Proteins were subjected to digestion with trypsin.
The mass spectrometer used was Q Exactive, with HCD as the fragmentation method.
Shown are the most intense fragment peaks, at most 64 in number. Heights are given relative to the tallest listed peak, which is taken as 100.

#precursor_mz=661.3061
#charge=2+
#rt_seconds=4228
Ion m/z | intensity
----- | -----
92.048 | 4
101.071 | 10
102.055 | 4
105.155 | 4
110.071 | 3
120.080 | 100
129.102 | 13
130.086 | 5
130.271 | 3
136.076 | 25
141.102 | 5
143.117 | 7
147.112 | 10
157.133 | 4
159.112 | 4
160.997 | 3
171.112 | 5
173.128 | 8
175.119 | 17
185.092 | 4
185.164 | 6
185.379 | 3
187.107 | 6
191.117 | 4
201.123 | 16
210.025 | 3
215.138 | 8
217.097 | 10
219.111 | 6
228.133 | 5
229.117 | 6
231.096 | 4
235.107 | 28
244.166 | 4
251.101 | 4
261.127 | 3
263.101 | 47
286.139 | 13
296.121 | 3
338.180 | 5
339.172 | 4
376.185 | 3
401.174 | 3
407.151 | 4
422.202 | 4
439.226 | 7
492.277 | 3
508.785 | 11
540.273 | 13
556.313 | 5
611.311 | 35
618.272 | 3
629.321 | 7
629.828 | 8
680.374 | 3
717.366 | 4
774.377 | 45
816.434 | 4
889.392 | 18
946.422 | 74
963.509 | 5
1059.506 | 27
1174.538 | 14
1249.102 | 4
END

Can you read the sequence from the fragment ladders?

With m/z 661.3061 and charge 2+, the precursor has a neutral mass of 1320.598 Da.

We read the y series from the C-terminus, starting from water plus a proton (19.018):
y1 175.119: +156.101 = R
y2 338.180: +163.061 = Y
y3 439.226: +101.046 = T
y4 540.273: +101.047 = T
y5 611.311: +71.038 = A
y6 774.377: +163.066 = Y
y7 889.392: +115.015 = D
y8 946.422: +57.030 = G
y9 1059.506: +113.084 = L/I
y10 1174.538: +115.032 = D
What remains between the final y ion and the whole peptide (MH+)? 147.07 = F

We read the b series from the N-terminus, starting from a proton (1.007):
b2 263.101: +262.094 = a gap (could be D + F, or M + M, in either order)
b3 376.185: +113.084 = L/I

The matching sequence is FDLGDYATTYR, which has a calculated mass of 1320.599 Da. The ladders do not distinguish L from I.

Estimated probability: 0.99
Ions assigned: 120.080 [Imm-F], 136.076 [Imm-Y], 143.117 [int(LG-CO)], 171.112 [int(LG)], 175.119 [y1+], 201.123 [int(DL-CO)], 229.117 [int(DL)], 235.107 [a2+], 263.101 [b2+], 286.139 [int(DLG)], 338.180 [y2+], 376.185 [b3+], 407.151 [int(GDYA)], 422.202 [y3-NH3+], 439.226 [y3+], 540.273 [y4+], 611.311 [y5+], 774.377 [y6+], 889.392 [y7+], 946.422 [y8+], 1059.506 [y9+], 1174.538 [y10+]